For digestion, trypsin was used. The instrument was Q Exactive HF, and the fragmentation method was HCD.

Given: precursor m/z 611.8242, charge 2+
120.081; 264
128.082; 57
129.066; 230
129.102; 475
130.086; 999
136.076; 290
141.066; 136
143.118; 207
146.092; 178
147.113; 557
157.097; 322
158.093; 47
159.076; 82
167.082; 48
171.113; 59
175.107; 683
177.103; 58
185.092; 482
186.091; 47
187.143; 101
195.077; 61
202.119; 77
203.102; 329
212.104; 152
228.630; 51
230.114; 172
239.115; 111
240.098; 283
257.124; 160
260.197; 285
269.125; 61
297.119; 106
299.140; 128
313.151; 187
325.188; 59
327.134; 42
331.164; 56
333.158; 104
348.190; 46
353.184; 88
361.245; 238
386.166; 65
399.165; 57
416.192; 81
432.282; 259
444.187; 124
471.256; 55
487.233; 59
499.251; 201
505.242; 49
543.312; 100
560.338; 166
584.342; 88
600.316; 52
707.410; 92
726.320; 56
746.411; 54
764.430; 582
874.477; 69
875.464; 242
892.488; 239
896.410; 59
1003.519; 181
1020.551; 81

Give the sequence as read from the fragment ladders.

The precursor at m/z 611.8242 with charge 2+ has a neutral mass of 1221.634 Da.

The y ladder begins at 19.018 (water plus a proton) and is read from the C-terminus:
y1 147.113: +128.095 = K
y2 260.197: +113.084 = L/I
y3 361.245: +101.048 = T
y4 432.282: +71.037 = A
y5 560.338: +128.056 = Q
y6 707.410: +147.072 = F
y7 764.430: +57.020 = G
y8 892.488: +128.058 = Q
y9 1020.551: +128.063 = Q
Delta (MH+ - last y): 202.09 = a mass that would fit A + M, or T + T

b ladder as read from the N-terminus, with a proton (1.007) as the base:
b2 203.102: +202.095 = a mass that would fit A + M, or T + T
b3 331.164: +128.062 = Q

From these steps alone: [gap 202.095]QQGFQATLK. L = Leu or Ile.

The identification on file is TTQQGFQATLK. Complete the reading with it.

The gap of 202.095 is TT, calculated 202.095.
The whole peptide comes to 1221.635 Da, against 1221.634 measured.

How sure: 0.99
Annotated peaks: 147.113 y1, 260.197 y2, 361.245 y3, 432.282 y4, 560.338 y5, 707.410 y6, 764.430 y7, 892.488 y8, 1020.551 y9, 203.102 b2, 331.164 b3, 129.102 y1-H2O, 130.086 y1-NH3, 543.312 y5-NH3, 874.477 y8-H2O, 875.464 y8-NH3, 1003.519 y9-NH3, 185.092 b2-H2O, 313.151 b3-H2O, 175.107 a2, 202.119 int. TQ-CO, 212.104 int. TQ-H2O, 230.114 int. TQ, 257.124 int. QQ, 333.158 int. QGF, 120.081 imm F